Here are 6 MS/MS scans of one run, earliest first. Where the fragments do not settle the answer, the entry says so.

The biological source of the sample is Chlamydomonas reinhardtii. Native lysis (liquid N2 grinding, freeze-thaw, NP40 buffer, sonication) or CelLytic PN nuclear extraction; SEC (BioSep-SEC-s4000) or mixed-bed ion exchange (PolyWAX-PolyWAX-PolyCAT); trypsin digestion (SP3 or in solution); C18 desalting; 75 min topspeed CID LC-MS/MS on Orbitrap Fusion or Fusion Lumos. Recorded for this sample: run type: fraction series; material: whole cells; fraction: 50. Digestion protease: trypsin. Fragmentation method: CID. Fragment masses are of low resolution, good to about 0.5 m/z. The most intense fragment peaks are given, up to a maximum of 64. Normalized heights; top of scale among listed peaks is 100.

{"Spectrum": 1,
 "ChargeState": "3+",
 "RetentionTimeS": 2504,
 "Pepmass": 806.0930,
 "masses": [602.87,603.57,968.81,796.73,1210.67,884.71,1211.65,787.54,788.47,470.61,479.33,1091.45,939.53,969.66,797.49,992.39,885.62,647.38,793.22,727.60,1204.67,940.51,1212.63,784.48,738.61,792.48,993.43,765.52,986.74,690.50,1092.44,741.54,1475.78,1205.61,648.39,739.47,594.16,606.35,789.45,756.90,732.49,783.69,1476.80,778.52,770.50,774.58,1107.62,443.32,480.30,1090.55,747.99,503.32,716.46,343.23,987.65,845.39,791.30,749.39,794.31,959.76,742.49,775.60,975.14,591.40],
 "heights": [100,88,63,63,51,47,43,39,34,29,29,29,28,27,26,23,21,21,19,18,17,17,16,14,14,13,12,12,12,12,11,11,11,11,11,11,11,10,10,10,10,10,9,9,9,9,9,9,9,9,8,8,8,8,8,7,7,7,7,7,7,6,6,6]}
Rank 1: GAPPGVPAPPGPSQPPAPGTQLGPGGR picked at isotope +2
Certainty: 0.90
Also possible: nothing close
Source protein: CCR4-NOT transcription complex subunit 3 (CHLRE_04g227350v5, A0A2K3DUR5)
Stretches of unproven order: G1-V6, P7-A8, G11-Q14, P16-A17, P18-L22, G23-R27
Peaks accounted for: 443.32 [y5], 939.53 [y10], 1107.62 [y12], 1204.67 [y13], 602.87 [y13(2+)], 787.54 [y17(2+)], 884.71 [y19(2+)], 968.81 [y21(2+)], 479.33 [b6], 647.38 [b8], 1210.67 [b14], 1475.78 [b17], 738.61 [b17(2+)], 986.74 [b22(2+)], 1090.55 [y12-NH3], 959.76 [y21-H2O(2+)], 716.46 [a9], 480.30 [b6 isotope], 648.39 [b8 isotope], 940.51 [y10 isotope], 1205.61 [y13 isotope], 1211.65 [b14 isotope], 1476.80 [b17 isotope]

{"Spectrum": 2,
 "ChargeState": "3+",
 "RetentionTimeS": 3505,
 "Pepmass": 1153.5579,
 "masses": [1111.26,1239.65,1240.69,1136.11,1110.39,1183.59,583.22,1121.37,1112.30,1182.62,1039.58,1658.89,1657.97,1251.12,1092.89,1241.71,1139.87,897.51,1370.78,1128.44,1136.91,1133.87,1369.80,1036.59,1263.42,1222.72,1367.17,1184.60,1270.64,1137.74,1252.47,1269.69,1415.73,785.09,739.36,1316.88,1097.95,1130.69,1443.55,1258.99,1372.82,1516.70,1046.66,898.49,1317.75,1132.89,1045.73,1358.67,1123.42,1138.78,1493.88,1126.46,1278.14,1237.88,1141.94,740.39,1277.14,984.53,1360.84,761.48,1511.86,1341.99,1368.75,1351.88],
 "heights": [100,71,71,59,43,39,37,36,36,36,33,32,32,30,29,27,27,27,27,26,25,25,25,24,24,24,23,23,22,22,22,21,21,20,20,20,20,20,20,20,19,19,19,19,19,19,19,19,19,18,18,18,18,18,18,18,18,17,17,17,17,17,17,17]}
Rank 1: AVNGITGLTGTAVN(+0.98)VQAMAFGNMGPTSGTGVC(+57.02)FTR
Certainty: 0.25
Also possible: AVN(+0.98)GITGLTGTAVNVQAMAFGNMGPTSGTGVC(+57.02)FTR (0.25); AVNGITGLTGTAVNVQ(+0.98)AMAFGNMGPTSGTGVC(+57.02)FTR (0.10); AVNGITGLTGTAVNVQAMAFGN(+0.98)MGPTSGTGVC(+57.02)FTR (0.05); none of these (0.35)
The doubt is over which residue is modified.
Peaks accounted for, taking the likeliest candidate: 583.22 [y4], 739.36 [y6], 897.51 [y8], 984.53 [y9], 1182.62 [y11], 1239.65 [y12], 1370.78 [y13], 1045.73 [y20(2+)], 1237.88 [y24(2+)], 1316.88 [y26(2+)], 1367.17 [y27(2+)], 1270.64 [b14], 1369.80 [b15], 785.09 [b17(2+)], 1110.39 [b23(2+)], 1360.84 [b29(2+)], 1493.88 [y30-H2O(2+)], 1039.58 [b12-NH3], 1351.88 [b29-H2O(2+) or b15-H2O], 898.49 [y8 isotope]

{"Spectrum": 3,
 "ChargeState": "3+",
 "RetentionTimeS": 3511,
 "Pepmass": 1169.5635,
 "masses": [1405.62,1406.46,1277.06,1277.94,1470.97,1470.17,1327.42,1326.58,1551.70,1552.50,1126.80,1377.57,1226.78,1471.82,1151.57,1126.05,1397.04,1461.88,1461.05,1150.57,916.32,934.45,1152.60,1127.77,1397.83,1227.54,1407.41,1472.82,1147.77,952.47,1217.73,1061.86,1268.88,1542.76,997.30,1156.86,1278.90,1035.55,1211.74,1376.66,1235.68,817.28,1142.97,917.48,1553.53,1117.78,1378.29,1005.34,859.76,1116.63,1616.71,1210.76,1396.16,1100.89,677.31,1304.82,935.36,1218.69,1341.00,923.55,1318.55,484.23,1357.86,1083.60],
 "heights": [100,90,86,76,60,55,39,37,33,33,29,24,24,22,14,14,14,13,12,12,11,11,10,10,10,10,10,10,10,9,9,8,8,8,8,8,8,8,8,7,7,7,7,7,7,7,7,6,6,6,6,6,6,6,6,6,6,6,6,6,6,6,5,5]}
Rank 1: EGSEYEGTVTTVEEFGAFVNFGANTN(+0.98)GLVHISK picked at isotope +2
Certainty: 0.55
Also possible: EGSEYEGTVTTVEEFGAFVNFGAN(+0.98)TNGLVHISK picked at isotope +2 (0.10); EGSEYEGTVTTVEEFGAFVN(+0.98)FGANTNGLVHISK picked at isotope +2 (0.10); EGSEYEGTVTTVEEFGAFVNFGANTNGLVHISK picked at isotope +3 (0.10)
A deamidated peptide is hard to tell from a heavier isotope of the unmodified one.
Peaks accounted for, taking the likeliest candidate: 484.23 [y4], 1083.60 [y10], 1061.86 [y20(2+)], 1126.80 [y21(2+)], 1226.78 [y23(2+)], 1277.06 [y24(2+)], 1326.58 [y25(2+)], 1377.57 [y26(2+)], 1470.17 [y28(2+)], 1551.70 [y29(2+)], 1126.05 [y32(3+)], 1147.77 [b21(2+)], 1376.66 [b26(2+)], 1461.88 [b28(2+)], 1217.73 [y23-H2O(2+)], 1542.76 [y29-H2O(2+)], 677.31 [b6-H2O], 934.45 [b9-H2O], 1235.68 [b12-H2O], 1396.16 [b27-H2O(2+)], 952.47 [b9 or y9-NH3], 1268.88 [b24(2+) or y24-NH3(2+)], 935.36 [b9-H2O isotope]

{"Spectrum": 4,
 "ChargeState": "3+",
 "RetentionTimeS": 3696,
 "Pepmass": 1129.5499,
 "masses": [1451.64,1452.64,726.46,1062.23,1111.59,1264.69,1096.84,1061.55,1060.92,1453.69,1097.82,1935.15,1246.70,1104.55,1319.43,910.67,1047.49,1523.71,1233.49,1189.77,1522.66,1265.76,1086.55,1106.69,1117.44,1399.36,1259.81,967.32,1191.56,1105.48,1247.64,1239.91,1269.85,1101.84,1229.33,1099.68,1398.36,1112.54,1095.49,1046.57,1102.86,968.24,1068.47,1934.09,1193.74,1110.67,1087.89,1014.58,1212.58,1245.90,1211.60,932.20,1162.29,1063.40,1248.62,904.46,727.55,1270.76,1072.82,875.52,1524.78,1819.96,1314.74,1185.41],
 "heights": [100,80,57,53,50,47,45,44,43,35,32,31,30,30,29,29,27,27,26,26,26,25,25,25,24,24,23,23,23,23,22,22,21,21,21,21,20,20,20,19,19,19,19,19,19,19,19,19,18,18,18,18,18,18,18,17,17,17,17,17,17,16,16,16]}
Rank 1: YTIIVSATASDAAPLQFLAPYSGC(+57.02)AMAEYFR picked at isotope +2
Certainty: 0.90
Also possible: nothing close
Source protein: ATP synthase subunit alpha (atpA, Q96550)
Stretches of unproven order: Y1-V5, S6-A7, T8-A9, D11-A12, P14-F17, P20-Y21, C24-R31
Peaks accounted for: 1047.49 [y8], 1104.55 [y9], 1191.56 [y10], 1451.64 [y12], 726.46 [y12(2+)], 1522.66 [y13], 1060.92 [y18(2+)], 1096.84 [y19(2+)], 1189.77 [y21(2+)], 1233.49 [y22(2+)], 1319.43 [y24(2+)], 1398.36 [y26(2+)], 1193.74 [b12], 1264.69 [b13], 875.52 [b17(2+)], 932.20 [b18(2+)], 1934.09 [b19], 1086.55 [y9-H2O], 1259.81 [y23-H2O(2+)], 1246.70 [b13-H2O], 1105.48 [y9 isotope], 1247.64 [b13-H2O isotope], 1265.76 [b13 isotope], 1452.64 [y12 isotope]

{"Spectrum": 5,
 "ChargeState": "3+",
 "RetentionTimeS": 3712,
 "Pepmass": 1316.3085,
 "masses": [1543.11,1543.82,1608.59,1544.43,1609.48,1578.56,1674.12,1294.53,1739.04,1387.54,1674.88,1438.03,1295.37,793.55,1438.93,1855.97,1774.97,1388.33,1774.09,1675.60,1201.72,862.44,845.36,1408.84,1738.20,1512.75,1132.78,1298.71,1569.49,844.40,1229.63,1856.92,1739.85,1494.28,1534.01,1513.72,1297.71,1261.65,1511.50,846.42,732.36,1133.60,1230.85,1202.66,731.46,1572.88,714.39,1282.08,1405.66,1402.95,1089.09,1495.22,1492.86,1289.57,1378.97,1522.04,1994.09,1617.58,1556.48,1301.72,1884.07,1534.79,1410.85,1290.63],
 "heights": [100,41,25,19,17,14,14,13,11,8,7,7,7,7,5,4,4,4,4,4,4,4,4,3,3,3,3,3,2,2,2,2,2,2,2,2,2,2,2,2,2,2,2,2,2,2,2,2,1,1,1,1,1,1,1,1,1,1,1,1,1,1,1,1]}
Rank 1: LNATAEMMPITWPELAALHPFVPVDQAEGYAEMFR picked at isotope +1
Certainty: 0.90
Also possible: nothing close
Source protein: Glycine cleavage system P protein (CHLRE_12g534800v5, A8IVM9)
Stretches of unproven order: L1-T4, A5-M7, I10-T11, P13-H19, P20-V22, P23-D25, Q26-R35
Peaks accounted for: 1201.72 [y10], 1512.75 [y13], 1855.97 [y16], 1294.53 [y23(2+)], 1387.54 [y24(2+)], 1494.28 [y26(2+)], 1543.11 [y27(2+)], 1608.59 [y28(2+)], 1774.09 [y31(2+)], 862.44 [b8], 1298.71 [y11-H2O], 844.40 [b8-H2O], 845.36 [b8-NH3], 1674.12 [y29(2+) or b31-H2O(2+)], 846.42 [b8-NH3 isotope], 1202.66 [y10 isotope], 1513.72 [y13 isotope], 1856.92 [y16 isotope]

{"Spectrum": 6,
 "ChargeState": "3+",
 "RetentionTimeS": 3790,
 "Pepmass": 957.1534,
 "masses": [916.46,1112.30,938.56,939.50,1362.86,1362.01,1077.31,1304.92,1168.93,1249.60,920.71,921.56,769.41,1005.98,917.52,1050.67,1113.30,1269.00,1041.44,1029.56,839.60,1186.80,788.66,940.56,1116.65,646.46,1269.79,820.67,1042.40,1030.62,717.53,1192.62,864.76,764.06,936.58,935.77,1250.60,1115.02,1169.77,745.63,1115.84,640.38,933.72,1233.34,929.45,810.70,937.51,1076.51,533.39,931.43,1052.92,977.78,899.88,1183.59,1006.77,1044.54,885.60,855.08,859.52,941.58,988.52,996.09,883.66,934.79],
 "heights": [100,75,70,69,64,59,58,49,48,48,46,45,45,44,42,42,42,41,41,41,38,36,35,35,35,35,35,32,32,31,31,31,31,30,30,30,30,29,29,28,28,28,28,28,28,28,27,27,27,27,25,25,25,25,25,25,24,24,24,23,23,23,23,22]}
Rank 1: AAGAGAGGQGQGAPWFAALLQEAAALEAASR picked at isotope +1
Certainty: 0.80
Also possible: AAGAGAGGQGQ(+0.98)GAPWFAALLQEAAALEAASR (0.05); none of these (0.15)
A deamidated peptide is hard to tell from a heavier isotope of the unmodified one.
Source protein: Uncharacterized protein (CHLRE_07g330550v5, A0A2K3DJX3)
Peaks accounted for, taking the likeliest candidate: 533.39 [y5], 646.46 [y6], 717.53 [y7], 788.66 [y8], 859.52 [y9], 988.52 [y10], 1116.65 [y11], 1115.02 [y22(2+)], 764.06 [b18(2+)], 820.67 [b19(2+)], 1005.98 [b22(2+)], 1041.44 [b23(2+)], 1076.51 [b24(2+)], 1112.30 [b25(2+)], 1168.93 [b26(2+)], 1233.34 [b27(2+)], 1269.00 [b28(2+)]